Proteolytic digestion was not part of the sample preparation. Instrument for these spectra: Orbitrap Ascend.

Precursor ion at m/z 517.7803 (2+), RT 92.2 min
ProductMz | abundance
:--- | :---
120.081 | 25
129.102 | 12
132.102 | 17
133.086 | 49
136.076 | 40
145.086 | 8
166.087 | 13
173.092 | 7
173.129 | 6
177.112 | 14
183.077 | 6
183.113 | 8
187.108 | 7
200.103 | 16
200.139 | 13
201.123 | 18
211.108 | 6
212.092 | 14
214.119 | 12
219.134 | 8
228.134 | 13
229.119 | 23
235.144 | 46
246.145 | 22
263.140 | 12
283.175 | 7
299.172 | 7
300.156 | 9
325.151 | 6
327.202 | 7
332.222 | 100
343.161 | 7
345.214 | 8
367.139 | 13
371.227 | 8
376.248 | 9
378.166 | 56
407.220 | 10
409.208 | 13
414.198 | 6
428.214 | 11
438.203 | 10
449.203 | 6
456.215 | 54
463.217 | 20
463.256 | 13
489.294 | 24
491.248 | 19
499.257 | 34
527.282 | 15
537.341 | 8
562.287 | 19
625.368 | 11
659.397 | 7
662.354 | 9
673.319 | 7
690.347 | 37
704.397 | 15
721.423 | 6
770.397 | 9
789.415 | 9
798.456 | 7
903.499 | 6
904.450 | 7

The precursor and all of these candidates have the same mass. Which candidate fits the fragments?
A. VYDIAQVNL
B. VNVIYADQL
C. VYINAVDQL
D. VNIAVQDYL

A, sequence VYDIAQVNL. Matches among the b and y ions: 9 for A, 2 for B, 2 for C and 4 for D.

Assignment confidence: near certain, 99%
What each peak is: 378.17 = b3; 235.14 = a2; 136.08 = imm. Y; 690.35 = b6; 229.12 = y2-NH3; 246.15 = y2; 463.22 = int(YDIA); 491.25 = b4; 562.29 = b5; 132.10 = y1; 527.28 = y5-NH3; 228.13 = y2-H2O; 463.26 = a4; 263.14 = b2; 428.21 = int(DIAQ); 300.16 = int(DIA); 662.35 = a6; 789.42 = b7; 345.21 = y3; 327.20 = y3-H2O; 673.32 = b6-NH3; 299.17 = int(AQV)